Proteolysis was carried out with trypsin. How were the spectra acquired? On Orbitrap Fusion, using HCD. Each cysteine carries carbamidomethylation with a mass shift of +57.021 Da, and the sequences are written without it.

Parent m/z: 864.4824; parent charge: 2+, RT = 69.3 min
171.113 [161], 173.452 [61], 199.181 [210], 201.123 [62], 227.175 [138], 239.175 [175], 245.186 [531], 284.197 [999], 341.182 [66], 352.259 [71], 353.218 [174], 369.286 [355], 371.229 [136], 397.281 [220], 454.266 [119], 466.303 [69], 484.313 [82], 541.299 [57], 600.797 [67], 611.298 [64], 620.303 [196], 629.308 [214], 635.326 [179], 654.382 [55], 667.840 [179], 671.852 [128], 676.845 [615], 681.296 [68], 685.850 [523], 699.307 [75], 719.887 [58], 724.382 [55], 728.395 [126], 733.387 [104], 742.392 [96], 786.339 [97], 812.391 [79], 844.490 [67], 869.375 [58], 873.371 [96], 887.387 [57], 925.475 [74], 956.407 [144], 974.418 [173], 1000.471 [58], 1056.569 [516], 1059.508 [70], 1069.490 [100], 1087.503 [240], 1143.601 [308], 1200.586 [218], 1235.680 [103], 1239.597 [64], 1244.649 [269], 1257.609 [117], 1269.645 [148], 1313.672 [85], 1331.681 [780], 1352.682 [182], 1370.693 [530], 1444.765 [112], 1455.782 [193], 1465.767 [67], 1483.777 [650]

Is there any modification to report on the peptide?
No reportable modification.

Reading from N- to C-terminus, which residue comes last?
Leucine or isoleucine, L/I.

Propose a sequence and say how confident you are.
IGLISTSPDRNDTIIL
Reliability: very strong, 99%
Competing matches: none in contention

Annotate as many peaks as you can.
y2 at 245.186; y7 at 844.490; y9 at 1056.569; y10 at 1143.601; y11 at 1244.649; y12 at 1331.681; y13 at 1444.765; b2 at 171.113; b3 at 284.197; b4 at 397.281; b5 at 484.313; b12 at 1269.645; b12^2+ at 635.326; b13 at 1370.693; b13^2+ at 685.850; b14 at 1483.777; b14^2+ at 742.392; y2-H2O at 227.175; y12-H2O at 1313.672; b5-H2O at 466.303; b7-H2O at 654.382; b13-H2O at 1352.682; b13-H2O^2+ at 676.845; b14-H2O at 1465.767; b14-H2O^2+ at 733.387; a4 at 369.286; a14 at 1455.782; int. IS at 201.123; int. GLIS at 371.229; int. PDRNDT at 699.307